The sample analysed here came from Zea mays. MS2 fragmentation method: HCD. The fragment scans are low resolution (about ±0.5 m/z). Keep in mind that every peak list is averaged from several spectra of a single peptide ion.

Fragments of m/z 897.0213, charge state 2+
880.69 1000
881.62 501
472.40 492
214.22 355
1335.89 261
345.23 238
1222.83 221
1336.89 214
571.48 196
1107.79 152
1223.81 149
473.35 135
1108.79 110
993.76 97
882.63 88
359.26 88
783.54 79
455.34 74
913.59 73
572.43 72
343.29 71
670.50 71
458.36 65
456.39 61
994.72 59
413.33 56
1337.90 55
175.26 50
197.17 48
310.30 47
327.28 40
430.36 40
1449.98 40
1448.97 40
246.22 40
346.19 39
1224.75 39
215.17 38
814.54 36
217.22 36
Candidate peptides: {"VNMILDNLPLVVPVTR": "high, 99%"}
PTMs: none; Theoretical neutral mass: 1792.0281 Da; Matched intensity: 82%; Order taken from the database: V1-N2, L5-D6, P9-L10, P13-T15
Fragment annotation: 175.26 = y1+, 472.40 = y4+, 670.50 = y6+, 880.69 = y8+, 993.76 = y9+, 1107.79 = y10+, 1335.89 = y12+, 1448.97 = y13+, 214.22 = b2+, 345.23 = b3+, 458.36 = b4+, 913.59 = b8+, 455.34 = y4-NH3+, 197.17 = b2-NH3+, 327.28 = b3-H2O+, 430.36 = a4+, 571.48 = y5+ or b5+, 1222.83 = y11+ or b11+, 473.35 = y4+ 13C, 881.62 = y8+ 13C, 994.72 = y9+ 13C, 1108.79 = y10+ 13C, 1336.89 = y12+ 13C, 1449.98 = y13+ 13C